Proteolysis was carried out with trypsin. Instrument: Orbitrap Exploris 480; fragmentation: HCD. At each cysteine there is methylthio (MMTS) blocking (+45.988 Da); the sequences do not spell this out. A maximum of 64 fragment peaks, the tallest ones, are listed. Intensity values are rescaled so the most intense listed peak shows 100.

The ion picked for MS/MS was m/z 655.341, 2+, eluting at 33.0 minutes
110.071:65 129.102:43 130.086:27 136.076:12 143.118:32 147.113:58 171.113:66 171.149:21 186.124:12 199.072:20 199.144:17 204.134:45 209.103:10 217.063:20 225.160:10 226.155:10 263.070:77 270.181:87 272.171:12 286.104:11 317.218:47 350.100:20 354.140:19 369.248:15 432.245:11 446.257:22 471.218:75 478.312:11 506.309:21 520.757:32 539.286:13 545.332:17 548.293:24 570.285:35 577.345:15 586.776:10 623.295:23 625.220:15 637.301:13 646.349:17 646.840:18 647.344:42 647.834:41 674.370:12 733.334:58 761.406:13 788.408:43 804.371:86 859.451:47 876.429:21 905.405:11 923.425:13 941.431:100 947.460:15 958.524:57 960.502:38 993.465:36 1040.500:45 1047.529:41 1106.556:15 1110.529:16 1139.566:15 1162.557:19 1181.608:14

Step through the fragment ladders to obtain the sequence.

The precursor is at m/z 655.341, its charge is 2+, and its neutral mass is 1308.667 Da.

Here is the y series, read from the C-terminus and starting from water plus a proton (19.018):
y1 147.113: +128.095 = K
y2 204.134: +57.021 = G
y3 317.218: +113.084 = L/I
y4 432.245: +115.027 = D
y? 733.334: +301.089 = a mass that would fit D + W
y? 804.371: +71.037 = A
y? 941.431: +137.060 = H
y? 1040.500: +99.069 = V
y? 1139.566: +99.066 = V
Last y -> MH+ (whole peptide): 170.11 = a mass that would fit A + V, or G + L/I

b ions: N-terminus first, starting mass one proton (1.007):
b2 171.113: +170.106 = a mass that would fit A + V, or G + L/I
b3 270.181: +99.068 = V
b4 369.248: +99.067 = V
b5 506.309: +137.061 = H
b6 577.345: +71.036 = A
b? 993.465: +416.120 = an unresolved gap
b? 1106.556: +113.091 = L/I
Delta mass, final b ion to full peptide (MH+ minus water): 185.11 = a mass that would fit G + K

The steps fix [170.106]VVHA[301.089]DLGK, where a mass stands for residues that they leave open. I and L are not distinguished.

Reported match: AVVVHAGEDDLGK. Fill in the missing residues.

170.106 = AV (calculated 170.106)
301.089 = GED (calculated 301.091)
The peptide's calculated mass is 1308.667 Da.

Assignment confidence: confident
Labelled peaks: Imm-H 110.071; y1-H2O+ 129.102; y1-NH3+ 130.086; a2+ 143.118; y1+ 147.113; b2+ 171.113; int VV-CO 171.149; y2-H2O+ 186.124; int VV 199.144; y2+ 204.134; int HA 209.103; b3+ 270.181; y3+ 317.218; b4+ 369.248; y4+ 432.245; y9++ 471.218; a5+ 478.312; b5+ 506.309; y10++ 520.757; y11++ 570.285; b6+ 577.345; y7+ 733.334; y8+ 804.371; y9-H2O+ 923.425; y9+ 941.431; b10+ 993.465; y10+ 1040.500; b11+ 1106.556; y11+ 1139.566
Apparently also in the isolation window: M[Oxidation]DSTANEVEAVK, 2+, precursor 655.30. Ions: b2+ 263.070; b3+ 350.100; y4+ 446.257; y5+ 545.332; y6+ 674.370; y8+ 859.451; y9+ 960.502; y10+ 1047.529; y11+ 1162.557